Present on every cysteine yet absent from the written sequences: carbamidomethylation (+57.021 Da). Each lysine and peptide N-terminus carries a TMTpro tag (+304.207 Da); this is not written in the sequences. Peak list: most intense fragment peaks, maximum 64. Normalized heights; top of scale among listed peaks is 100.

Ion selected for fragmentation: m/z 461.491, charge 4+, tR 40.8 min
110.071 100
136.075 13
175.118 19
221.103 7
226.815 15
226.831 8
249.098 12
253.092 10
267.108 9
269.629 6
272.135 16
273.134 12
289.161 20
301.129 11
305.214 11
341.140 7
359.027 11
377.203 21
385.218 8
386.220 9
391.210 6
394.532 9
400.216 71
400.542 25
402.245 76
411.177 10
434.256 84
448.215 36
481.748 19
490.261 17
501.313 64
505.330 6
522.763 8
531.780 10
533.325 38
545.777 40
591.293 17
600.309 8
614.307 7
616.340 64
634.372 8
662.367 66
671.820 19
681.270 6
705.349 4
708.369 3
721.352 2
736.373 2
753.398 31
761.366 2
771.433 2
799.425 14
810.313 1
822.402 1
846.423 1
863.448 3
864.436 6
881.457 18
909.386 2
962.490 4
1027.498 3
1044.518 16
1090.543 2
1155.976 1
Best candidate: EVEHYQHDVLNR
Assignment confidence: very strong
Elemental formula: C74[13C]7H124N22[15N]2O25 | Calculated mass: 1841.9345 Da | Matched intensity: 87% | Bond coverage: 11 of 11 | Source protein: Uncharacterized protein (Bd0334, Q6MQW8) | Taxon: Bdellovibrio bacteriovorus | Measured neutral mass: 1841.935 Da | Order not fixed by the main ion series: none
Peak assignments: 110.071 -> immonium H; 136.075 -> immonium Y; 175.118 -> y1; 249.098 -> int. EH-H2O; 253.092 -> int. HD; 267.108 -> int. EH; 272.135 -> y2-NH3; 273.134 -> int. HY-CO; 289.161 -> y2; 301.129 -> int. HY; 305.214 -> intact tag; 377.203 -> y6^2; 385.218 -> y3-NH3; 391.210 -> b4-H2O^2; 394.532 -> y9^3; 400.216 -> b4^2; 402.245 -> y3; 434.256 -> b1; 448.215 -> b8^3; 481.748 -> b5^2; 501.313 -> y4; 505.330 -> a2; 522.763 -> y8^2; 533.325 -> b2; 545.777 -> b6^2; 591.293 -> y9^2; 614.307 -> b7^2; 616.340 -> y5; 634.372 -> a3; 662.367 -> b3; 671.820 -> b8^2; 705.349 -> y11^2; 721.352 -> b9^2; 736.373 -> y6-NH3; 753.398 -> y6; 771.433 -> a4; 799.425 -> b4; 863.448 -> y7-H2O; 864.436 -> y7-NH3; 881.457 -> y7; 962.490 -> b5; 1027.498 -> y8-NH3; 1044.518 -> y8; 1090.543 -> b6

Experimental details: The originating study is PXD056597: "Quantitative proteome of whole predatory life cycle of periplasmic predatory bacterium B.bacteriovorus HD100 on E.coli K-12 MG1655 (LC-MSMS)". Species sampled: Bdellovibrio bacteriovorus HD100. Sample details: strain: HD100 and K-12 MG1655; material: cell pellet; genotype: wild type; medium: Ca/HEPES buffer. Proteolysis: trypsin. The mass spectrometer was Orbitrap Fusion Lumos.